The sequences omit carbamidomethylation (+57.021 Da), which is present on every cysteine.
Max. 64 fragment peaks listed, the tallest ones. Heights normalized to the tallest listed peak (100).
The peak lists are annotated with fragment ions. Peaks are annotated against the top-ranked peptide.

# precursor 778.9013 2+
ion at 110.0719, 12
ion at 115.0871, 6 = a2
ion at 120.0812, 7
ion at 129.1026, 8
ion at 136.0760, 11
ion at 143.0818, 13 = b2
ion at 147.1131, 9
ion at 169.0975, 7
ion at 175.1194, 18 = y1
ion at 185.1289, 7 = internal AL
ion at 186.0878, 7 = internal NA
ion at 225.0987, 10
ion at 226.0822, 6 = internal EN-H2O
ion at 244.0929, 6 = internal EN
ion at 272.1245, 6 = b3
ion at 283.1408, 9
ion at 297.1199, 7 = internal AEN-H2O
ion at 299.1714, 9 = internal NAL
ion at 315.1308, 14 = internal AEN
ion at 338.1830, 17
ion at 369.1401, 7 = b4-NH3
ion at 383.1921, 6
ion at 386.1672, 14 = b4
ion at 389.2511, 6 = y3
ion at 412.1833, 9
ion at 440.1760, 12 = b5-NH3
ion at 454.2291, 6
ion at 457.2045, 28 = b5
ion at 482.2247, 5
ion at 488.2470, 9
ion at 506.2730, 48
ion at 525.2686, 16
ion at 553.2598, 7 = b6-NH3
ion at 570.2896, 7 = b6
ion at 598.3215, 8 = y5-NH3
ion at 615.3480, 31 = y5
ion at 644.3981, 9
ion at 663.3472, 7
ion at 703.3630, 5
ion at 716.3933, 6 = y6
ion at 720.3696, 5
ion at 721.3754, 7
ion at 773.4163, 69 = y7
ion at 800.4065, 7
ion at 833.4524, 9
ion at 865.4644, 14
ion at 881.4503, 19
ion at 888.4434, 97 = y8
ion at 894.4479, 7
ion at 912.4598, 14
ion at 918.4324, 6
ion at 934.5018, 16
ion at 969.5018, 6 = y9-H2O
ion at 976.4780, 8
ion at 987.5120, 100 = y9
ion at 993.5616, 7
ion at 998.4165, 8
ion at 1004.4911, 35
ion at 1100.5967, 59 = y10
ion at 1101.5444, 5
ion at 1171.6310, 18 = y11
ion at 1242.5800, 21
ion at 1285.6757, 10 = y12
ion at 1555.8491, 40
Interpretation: AAENALVDGTPETLR, confident
Mods: none; Error: +2.5 ppm; Explained intensity: 57%; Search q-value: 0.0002; From protein: Chemotaxis protein (SRIMR7_24215, A0ABY3Z641); Protein's organism: Streptomyces rimosus; Residues whose order the peaks leave open: P11-E12, T13-L14

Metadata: The sample material stems from Streptomyces rimosus subsp. rimosus. Sample conditions: material: cells. Cleavage enzyme: trypsin. The instrument was Q Exactive HF. These are deconvoluted peaks, so an ion of higher charge, the precursor included, can appear at its 1+ m/z.